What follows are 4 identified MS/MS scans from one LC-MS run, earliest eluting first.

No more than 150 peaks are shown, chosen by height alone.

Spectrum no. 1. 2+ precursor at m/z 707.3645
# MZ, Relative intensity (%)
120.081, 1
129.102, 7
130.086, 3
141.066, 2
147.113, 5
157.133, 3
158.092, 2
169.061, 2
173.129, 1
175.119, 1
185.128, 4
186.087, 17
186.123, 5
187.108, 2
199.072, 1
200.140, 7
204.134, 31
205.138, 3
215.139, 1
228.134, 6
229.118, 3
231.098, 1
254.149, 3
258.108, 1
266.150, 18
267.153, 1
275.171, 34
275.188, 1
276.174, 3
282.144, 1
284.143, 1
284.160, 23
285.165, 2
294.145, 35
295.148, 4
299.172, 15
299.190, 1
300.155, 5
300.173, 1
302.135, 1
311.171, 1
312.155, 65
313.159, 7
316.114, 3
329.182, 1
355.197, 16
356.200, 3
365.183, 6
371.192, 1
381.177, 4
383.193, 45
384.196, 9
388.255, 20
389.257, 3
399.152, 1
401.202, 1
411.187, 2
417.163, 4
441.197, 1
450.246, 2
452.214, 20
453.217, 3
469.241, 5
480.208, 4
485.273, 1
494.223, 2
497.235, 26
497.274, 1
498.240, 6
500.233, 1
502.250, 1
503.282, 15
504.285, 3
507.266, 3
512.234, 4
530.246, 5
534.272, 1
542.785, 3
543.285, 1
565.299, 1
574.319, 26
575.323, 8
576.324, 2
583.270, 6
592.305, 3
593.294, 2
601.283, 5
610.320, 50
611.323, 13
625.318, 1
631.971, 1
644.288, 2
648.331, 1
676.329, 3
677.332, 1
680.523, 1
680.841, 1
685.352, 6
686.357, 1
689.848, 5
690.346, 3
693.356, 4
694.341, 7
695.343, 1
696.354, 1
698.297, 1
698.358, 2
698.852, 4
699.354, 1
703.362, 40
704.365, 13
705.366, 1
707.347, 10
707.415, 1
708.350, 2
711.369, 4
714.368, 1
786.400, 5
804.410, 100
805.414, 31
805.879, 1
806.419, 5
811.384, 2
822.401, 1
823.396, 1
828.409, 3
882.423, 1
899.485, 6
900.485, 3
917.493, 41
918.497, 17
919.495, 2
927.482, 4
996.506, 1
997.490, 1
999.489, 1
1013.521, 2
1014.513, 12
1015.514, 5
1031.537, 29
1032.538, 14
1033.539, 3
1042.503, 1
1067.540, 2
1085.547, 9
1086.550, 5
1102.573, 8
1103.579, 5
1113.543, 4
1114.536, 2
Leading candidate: [Gln->pyro-Glu]-QSIANLTEADLAGK (very high, 99%)
Mods: cyclisation to pyroglutamate on the N-terminus | Calculated monoisotopic mass: 1412.7147 Da | Share of listed intensity explained: 86% | From protein: Phosphoglycerate kinase (pgk, P74421) | Residues the ladder does not order: Q1-S2
Fragment matches:
| m/z | ion |
|---|---|
| 129.102 | y1-H2O |
| 130.086 | y1-NH3 |
| 147.113 | y1 |
| 157.133 | int IA-CO |
| 158.092 | int AN-CO |
| 185.128 | int IA |
| 186.087 | int AN |
| 186.123 | y2-H2O |
| 187.108 | y2-NH3 |
| 199.072 | b2 |
| 200.140 | int NL-CO |
| 204.134 | y2 |
| 205.138 | y2 iso1 |
| 215.139 | int LT |
| 228.134 | int NL |
| 229.118 | int DL |
| 231.098 | int TE |
| 275.171 | y3 |
| 276.174 | y3 iso1 |
| 284.160 | a3 |
| 285.165 | a3 iso1 |
| 294.145 | b3-H2O |
| 295.148 | b3-H2O iso1 |
| 299.172 | int IAN |
| 300.155 | int ADL |
| 300.173 | int IAN iso1 |
| 302.135 | int TEA |
| 311.171 | int NLT-H2O |
| 312.155 | b3 |
| 313.159 | b3 iso1 |
| 316.114 | int EAD |
| 329.182 | int NLT |
| 355.197 | a4 |
| 356.200 | a4 iso1 |
| 365.183 | b4-H2O |
| 371.192 | int ADLA |
| 383.193 | b4 |
| 384.196 | b4 iso1 |
| 388.255 | y4 |
| 389.257 | y4 iso1 |
| 417.163 | int TEAD |
| 450.246 | y9-H2O++ |
| 469.241 | a5 |
| 480.208 | b5-NH3 |
| 485.273 | y5-H2O |
| 497.235 | b5 |
| 498.240 | b5 iso1 |
| 503.282 | y5 |
| 504.285 | y5 iso1 |
| 507.266 | y10-H2O++ |
| 542.785 | y11-H2O++ |
| 543.285 | y11-H2O++ iso1 |
| 574.319 | y6 |
| 575.323 | y6 iso1 |
| 576.324 | y6 iso2 |
| 592.305 | b6-H2O |
| 593.294 | b6-NH3 |
| 610.320 | b6 |
| 611.323 | b6 iso1 |
| 685.352 | y7-H2O |
| 686.357 | y7-H2O iso1 |
| 693.356 | b7-H2O |
| 694.341 | b7-NH3 |
| 695.343 | b7-NH3 iso1 |
| 698.358 | precursor-H2O++ |
| 698.852 | precursor-NH3++ |
| 699.354 | precursor-NH3++ iso1 |
| 703.362 | y7 |
| 704.365 | y7 iso1 |
| 705.366 | y7 iso2 |
| 711.369 | b7 |
| 786.400 | y8-H2O |
| 804.410 | y8 |
| 805.414 | y8 iso1 |
| 806.419 | y8 iso2 |
| 822.401 | b8-H2O |
| 899.485 | y9-H2O |
| 900.485 | y9-H2O iso1 |
| 917.493 | y9 |
| 918.497 | y9 iso1 |
| 919.495 | y9 iso2 |
| 1013.521 | y10-H2O |
| 1014.513 | y10-NH3 |
| 1015.514 | y10-NH3 iso1 |
| 1031.537 | y10 |
| 1032.538 | y10 iso1 |
| 1033.539 | y10 iso2 |
| 1085.547 | y11-NH3 |
| 1086.550 | y11-NH3 iso1 |
| 1102.573 | y11 |
| 1103.579 | y11 iso1 |

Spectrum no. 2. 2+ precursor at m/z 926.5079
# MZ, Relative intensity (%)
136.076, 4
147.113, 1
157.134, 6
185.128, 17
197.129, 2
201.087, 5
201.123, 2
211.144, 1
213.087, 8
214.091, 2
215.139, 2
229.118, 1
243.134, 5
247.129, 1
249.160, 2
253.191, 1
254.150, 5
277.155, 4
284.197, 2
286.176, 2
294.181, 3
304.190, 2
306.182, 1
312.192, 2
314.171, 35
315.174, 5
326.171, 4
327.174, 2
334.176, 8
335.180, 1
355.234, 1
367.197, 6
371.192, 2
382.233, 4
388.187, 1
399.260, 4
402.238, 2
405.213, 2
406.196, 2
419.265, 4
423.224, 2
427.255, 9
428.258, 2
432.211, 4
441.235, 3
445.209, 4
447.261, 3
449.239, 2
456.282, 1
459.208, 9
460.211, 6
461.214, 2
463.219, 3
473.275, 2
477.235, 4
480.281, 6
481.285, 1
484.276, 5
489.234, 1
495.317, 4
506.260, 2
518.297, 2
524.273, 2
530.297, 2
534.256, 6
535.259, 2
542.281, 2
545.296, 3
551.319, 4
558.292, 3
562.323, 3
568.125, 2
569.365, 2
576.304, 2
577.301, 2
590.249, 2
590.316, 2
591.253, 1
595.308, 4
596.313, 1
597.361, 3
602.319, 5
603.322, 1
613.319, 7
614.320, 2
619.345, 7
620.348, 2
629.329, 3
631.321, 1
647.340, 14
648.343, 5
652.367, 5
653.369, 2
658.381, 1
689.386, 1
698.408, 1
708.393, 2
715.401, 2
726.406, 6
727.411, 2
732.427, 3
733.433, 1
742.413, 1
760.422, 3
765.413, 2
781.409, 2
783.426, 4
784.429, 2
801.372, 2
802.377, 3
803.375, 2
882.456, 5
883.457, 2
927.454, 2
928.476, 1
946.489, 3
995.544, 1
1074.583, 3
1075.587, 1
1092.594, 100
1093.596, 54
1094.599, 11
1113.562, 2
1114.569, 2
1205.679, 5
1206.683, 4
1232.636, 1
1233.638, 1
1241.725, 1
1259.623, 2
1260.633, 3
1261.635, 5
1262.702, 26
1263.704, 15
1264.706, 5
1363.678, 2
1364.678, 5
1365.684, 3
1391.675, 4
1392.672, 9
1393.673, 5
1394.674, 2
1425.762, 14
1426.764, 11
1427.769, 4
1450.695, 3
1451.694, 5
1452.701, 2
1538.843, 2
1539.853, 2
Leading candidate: LAELYGIPLTETAIGYK (very high, 99%)
Mods: none | Calculated monoisotopic mass: 1851.0030 Da | Share of listed intensity explained: 68% | From protein: Slr1334 protein (slr1334, P74027) | Residues the ladder does not order: L1-A2, G15-Y16
Fragment matches:
| m/z | ion |
|---|---|
| 136.076 | imm Y |
| 147.113 | y1 |
| 157.134 | a2 |
| 185.128 | b2 |
| 197.129 | int LT-H2O |
| 201.087 | int AE |
| 211.144 | int IP |
| 215.139 | int LT |
| 243.134 | int EL |
| 249.160 | int LY-CO |
| 277.155 | int LY |
| 286.176 | a3 |
| 294.181 | int PLT-H2O |
| 312.192 | int PLT |
| 314.171 | b3 |
| 315.174 | b3 iso1 |
| 334.176 | int LYG |
| 335.180 | int LYG iso1 |
| 367.197 | y3 |
| 388.187 | int ELY-H2O |
| 399.260 | a4 |
| 405.213 | int AIGY |
| 406.196 | int ELY |
| 427.255 | b4 |
| 428.258 | b4 iso1 |
| 441.235 | int PLTE |
| 447.261 | int LYGI |
| 463.219 | int ELYG |
| 477.235 | int AELY |
| 480.281 | y4 |
| 481.285 | y4 iso1 |
| 542.281 | int PLTET |
| 551.319 | y5 |
| 562.323 | a5 |
| 590.316 | b5 |
| 613.319 | int PLTETA |
| 614.320 | int PLTETA iso1 |
| 619.345 | a6 |
| 620.348 | a6 iso1 |
| 629.329 | b6-H2O |
| 647.340 | b6 |
| 648.343 | b6 iso1 |
| 652.367 | y6 |
| 653.369 | y6 iso1 |
| 732.427 | a7 |
| 733.433 | a7 iso1 |
| 742.413 | b7-H2O |
| 760.422 | b7 |
| 781.409 | y7 |
| 882.456 | y8 |
| 883.457 | y8 iso1 |
| 995.544 | y9 |
| 1074.583 | y10-H2O |
| 1075.587 | y10-H2O iso1 |
| 1092.594 | y10 |
| 1093.596 | y10 iso1 |
| 1094.599 | y10 iso2 |
| 1205.679 | y11 |
| 1206.683 | y11 iso1 |
| 1262.702 | y12 |
| 1263.704 | y12 iso1 |
| 1264.706 | y12 iso2 |
| 1425.762 | y13 |
| 1426.764 | y13 iso1 |
| 1427.769 | y13 iso2 |
| 1538.843 | y14 |
| 1539.853 | y14 iso1 |
Probable second peptide in the scan: GIDRETEPTLFMPDLD, charge 2, m/z 924.94; its peaks: y2 247.129, y4 459.208, y5 590.249, b7 801.372, b11 1259.623

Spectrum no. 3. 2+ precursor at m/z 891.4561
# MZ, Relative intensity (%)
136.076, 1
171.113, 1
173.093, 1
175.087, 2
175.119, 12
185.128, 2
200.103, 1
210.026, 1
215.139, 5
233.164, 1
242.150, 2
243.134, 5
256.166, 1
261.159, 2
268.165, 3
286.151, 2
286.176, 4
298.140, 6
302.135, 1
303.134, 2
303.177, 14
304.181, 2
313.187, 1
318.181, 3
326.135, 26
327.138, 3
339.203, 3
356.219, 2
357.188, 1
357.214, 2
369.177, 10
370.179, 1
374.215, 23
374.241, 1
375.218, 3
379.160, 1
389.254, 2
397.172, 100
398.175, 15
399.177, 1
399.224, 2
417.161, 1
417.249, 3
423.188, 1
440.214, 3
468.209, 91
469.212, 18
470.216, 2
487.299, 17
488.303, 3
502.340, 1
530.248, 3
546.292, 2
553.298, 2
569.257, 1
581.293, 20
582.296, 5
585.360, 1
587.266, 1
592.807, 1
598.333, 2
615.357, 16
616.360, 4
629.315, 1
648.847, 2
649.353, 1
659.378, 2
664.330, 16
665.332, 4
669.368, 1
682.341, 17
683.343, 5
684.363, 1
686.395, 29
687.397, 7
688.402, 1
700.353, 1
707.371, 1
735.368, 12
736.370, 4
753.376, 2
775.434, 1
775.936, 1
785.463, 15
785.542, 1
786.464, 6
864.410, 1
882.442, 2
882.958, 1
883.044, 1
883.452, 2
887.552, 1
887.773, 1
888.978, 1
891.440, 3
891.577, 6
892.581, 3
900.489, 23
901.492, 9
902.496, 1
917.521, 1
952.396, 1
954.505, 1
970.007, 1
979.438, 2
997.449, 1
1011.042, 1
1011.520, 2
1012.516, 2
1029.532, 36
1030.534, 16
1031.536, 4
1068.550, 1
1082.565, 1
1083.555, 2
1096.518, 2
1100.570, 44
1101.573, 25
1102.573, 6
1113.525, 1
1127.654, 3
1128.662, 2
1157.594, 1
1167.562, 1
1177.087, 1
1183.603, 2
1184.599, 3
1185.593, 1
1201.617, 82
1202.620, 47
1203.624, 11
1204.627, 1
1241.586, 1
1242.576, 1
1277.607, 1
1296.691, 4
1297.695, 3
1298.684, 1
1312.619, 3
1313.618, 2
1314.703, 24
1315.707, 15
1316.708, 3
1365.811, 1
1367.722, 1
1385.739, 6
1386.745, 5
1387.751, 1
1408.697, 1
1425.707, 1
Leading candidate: [Gln->pyro-Glu]-QDVAALTAEDVAQLAQR (very high, 99%)
Mods: cyclisation to pyroglutamate on the N-terminus | Calculated monoisotopic mass: 1780.8955 Da | Share of listed intensity explained: 92% | From protein: Uncharacterized protein ssl0461 (ssl0461, P73882) | Residues the ladder does not order: Q1-V3
Fragment matches:
| m/z | ion |
|---|---|
| 171.113 | int VA |
| 173.093 | int TA |
| 175.119 | y1 |
| 185.128 | int AL |
| 200.103 | int AQ |
| 215.139 | int LT |
| 242.150 | int QL |
| 256.166 | int AAL |
| 268.165 | int ALT-H2O |
| 286.151 | y2-NH3 |
| 286.176 | int ALT |
| 298.140 | a3 |
| 302.135 | int TAE |
| 303.177 | y2 |
| 304.181 | y2 iso1 |
| 313.187 | int AQL |
| 326.135 | b3 |
| 327.138 | b3 iso1 |
| 357.188 | y3-NH3 |
| 357.214 | int AALT |
| 369.177 | a4 |
| 370.179 | a4 iso1 |
| 374.215 | y3 |
| 375.218 | y3 iso1 |
| 379.160 | b4-H2O |
| 397.172 | b4 |
| 398.175 | b4 iso1 |
| 399.177 | b4 iso2 |
| 417.161 | int TAED |
| 440.214 | a5 |
| 468.209 | b5 |
| 469.212 | b5 iso1 |
| 470.216 | b5 iso2 |
| 487.299 | y4 |
| 488.303 | y4 iso1 |
| 553.298 | a6 |
| 581.293 | b6 |
| 582.296 | b6 iso1 |
| 598.333 | y5-NH3 |
| 615.357 | y5 |
| 616.360 | y5 iso1 |
| 648.847 | y12-H2O++ |
| 649.353 | y12-H2O++ iso1 |
| 664.330 | b7-H2O |
| 665.332 | b7-H2O iso1 |
| 669.368 | y6-NH3 |
| 682.341 | b7 |
| 683.343 | b7 iso1 |
| 684.363 | y13-H2O++ |
| 686.395 | y6 |
| 687.397 | y6 iso1 |
| 688.402 | y6 iso2 |
| 735.368 | b8-H2O |
| 736.370 | b8-H2O iso1 |
| 753.376 | b8 |
| 785.463 | y7 |
| 786.464 | y7 iso1 |
| 864.410 | b9-H2O |
| 882.442 | precursor-H2O++ |
| 900.489 | y8 |
| 901.492 | y8 iso1 |
| 902.496 | y8 iso2 |
| 979.438 | b10-H2O |
| 997.449 | b10 |
| 1011.520 | y9-H2O |
| 1012.516 | y9-H2O iso1 |
| 1029.532 | y9 |
| 1030.534 | y9 iso1 |
| 1031.536 | y9 iso2 |
| 1082.565 | y10-H2O |
| 1096.518 | b11 |
| 1100.570 | y10 |
| 1101.573 | y10 iso1 |
| 1102.573 | y10 iso2 |
| 1167.562 | b12 |
| 1183.603 | y11-H2O |
| 1184.599 | y11-NH3 |
| 1185.593 | y11-NH3 iso1 |
| 1201.617 | y11 |
| 1202.620 | y11 iso1 |
| 1203.624 | y11 iso2 |
| 1204.627 | y11 iso3 |
| 1277.607 | b13-H2O |
| 1296.691 | y12-H2O |
| 1297.695 | y12-H2O iso1 |
| 1314.703 | y12 |
| 1315.707 | y12 iso1 |
| 1316.708 | y12 iso2 |
| 1367.722 | y13-H2O |
| 1385.739 | y13 |
| 1386.745 | y13 iso1 |
| 1387.751 | y13 iso2 |
| 1408.697 | b14 |

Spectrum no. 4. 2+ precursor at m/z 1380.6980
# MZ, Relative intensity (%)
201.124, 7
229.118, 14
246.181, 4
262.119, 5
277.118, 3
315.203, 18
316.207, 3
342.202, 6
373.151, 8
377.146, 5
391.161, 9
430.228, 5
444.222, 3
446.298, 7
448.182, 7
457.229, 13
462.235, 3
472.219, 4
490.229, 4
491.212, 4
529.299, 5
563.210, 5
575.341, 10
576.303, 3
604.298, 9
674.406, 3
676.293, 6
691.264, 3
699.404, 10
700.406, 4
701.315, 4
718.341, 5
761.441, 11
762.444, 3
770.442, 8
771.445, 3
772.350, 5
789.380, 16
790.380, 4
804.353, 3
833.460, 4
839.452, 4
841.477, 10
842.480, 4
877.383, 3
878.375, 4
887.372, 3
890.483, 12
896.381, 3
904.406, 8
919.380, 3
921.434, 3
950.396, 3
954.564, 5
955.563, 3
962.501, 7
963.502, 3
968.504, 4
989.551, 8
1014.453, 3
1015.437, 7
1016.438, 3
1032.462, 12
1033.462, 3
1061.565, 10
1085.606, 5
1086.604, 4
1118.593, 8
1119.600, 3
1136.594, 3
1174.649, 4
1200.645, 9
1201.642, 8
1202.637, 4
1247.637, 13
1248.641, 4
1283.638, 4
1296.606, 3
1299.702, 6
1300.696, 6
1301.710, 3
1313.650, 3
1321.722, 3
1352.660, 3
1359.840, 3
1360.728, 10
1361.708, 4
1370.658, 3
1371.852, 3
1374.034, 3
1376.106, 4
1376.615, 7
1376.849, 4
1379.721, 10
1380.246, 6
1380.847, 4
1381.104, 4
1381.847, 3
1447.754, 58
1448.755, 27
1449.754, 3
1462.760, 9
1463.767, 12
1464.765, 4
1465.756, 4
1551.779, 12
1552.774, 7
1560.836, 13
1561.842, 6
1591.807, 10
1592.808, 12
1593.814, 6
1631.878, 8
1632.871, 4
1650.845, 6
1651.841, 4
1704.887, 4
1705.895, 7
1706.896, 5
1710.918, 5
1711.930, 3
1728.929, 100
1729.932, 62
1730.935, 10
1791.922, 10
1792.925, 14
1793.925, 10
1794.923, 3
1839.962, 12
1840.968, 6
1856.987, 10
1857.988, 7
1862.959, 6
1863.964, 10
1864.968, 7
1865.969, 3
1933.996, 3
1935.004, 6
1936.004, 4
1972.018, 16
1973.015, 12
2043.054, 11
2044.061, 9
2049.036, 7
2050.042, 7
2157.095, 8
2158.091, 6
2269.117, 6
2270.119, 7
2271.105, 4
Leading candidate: DLLDFNADQPAISLEEVESVESIVK (very high, 99%)
Mods: none | Calculated monoisotopic mass: 2759.3753 Da | Share of listed intensity explained: 56% | From protein: Ferredoxin-dependent glutamate synthase 2 (gltS, P55038) | Residues the ladder does not order: D1-L2, S22-I23, V24-K25
Fragment matches:
| m/z | ion |
|---|---|
| 201.124 | a2 |
| 229.118 | b2 |
| 246.181 | y2 |
| 262.119 | int FN |
| 342.202 | b3 |
| 377.146 | int DFN |
| 446.298 | y4 |
| 448.182 | int DFNA |
| 457.229 | b4 |
| 575.341 | y5 |
| 576.303 | a5 |
| 604.298 | b5 |
| 674.406 | y6 |
| 701.315 | b6-NH3 |
| 718.341 | b6 |
| 761.441 | y7 |
| 762.444 | y7 iso1 |
| 772.350 | b7-NH3 |
| 789.380 | b7 |
| 790.380 | b7 iso1 |
| 887.372 | b8-NH3 |
| 890.483 | y8 |
| 904.406 | b8 |
| 989.551 | y9 |
| 1014.453 | b9-H2O |
| 1015.437 | b9-NH3 |
| 1016.438 | b9-NH3 iso1 |
| 1032.462 | b9 |
| 1033.462 | b9 iso1 |
| 1118.593 | y10 |
| 1119.600 | y10 iso1 |
| 1247.637 | y11 |
| 1248.641 | y11 iso1 |
| 1296.606 | b12-NH3 |
| 1313.650 | b12 |
| 1360.728 | y12 |
| 1447.754 | y13 |
| 1448.755 | y13 iso1 |
| 1449.754 | y13 iso2 |
| 1560.836 | y14 |
| 1561.842 | y14 iso1 |
| 1631.878 | y15 |
| 1632.871 | y15 iso1 |
| 1710.918 | y16-H2O |
| 1711.930 | y16-H2O iso1 |
| 1728.929 | y16 |
| 1729.932 | y16 iso1 |
| 1730.935 | y16 iso2 |
| 1839.962 | y17-NH3 |
| 1840.968 | y17-NH3 iso1 |
| 1856.987 | y17 |
| 1857.988 | y17 iso1 |
| 1972.018 | y18 |
| 1973.015 | y18 iso1 |
| 2043.054 | y19 |
| 2044.061 | y19 iso1 |
| 2157.095 | y20 |
| 2158.091 | y20 iso1 |
Probable second peptide in the scan: EFNVGYNAASLEYVDMLAAGIVDPAK, charge 2, m/z 1379.18; its peaks: b2 277.118, y3 315.203, b3 391.161, y4 430.228, b4 490.229, y5 529.299, y7 699.404, y8 770.442, y9 841.477, y10 954.564, y11 1085.606, y13 1299.702, y14 1462.760, y15 1591.807, y16 1704.887, y17 1791.922, y18 1862.959, y19 1933.996

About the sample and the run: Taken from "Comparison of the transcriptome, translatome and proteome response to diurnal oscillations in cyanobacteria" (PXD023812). Biological source: Synechocystis sp. PCC 6803 substr. GT-I. Bead-beating lysis in 8 M urea/TEAB, DTT/CAA reduction-alkylation, Lys-C then trypsin digestion, C18 Sep-Pak cleanup; nanoLC on 50 cm C18 column, 90 min gradient, Q Exactive HF data-dependent Top 8 acquisition. Conditions of this sample: strain: PCC 6803 substrain GT-I; material: cells; medium: BG-11; setting: turbidostat photobioreactor, artificial day-night light regime, 7% CO2. For digestion, trypsin was used. Fragmentation was carried out by HCD, with Q Exactive HF as the instrument.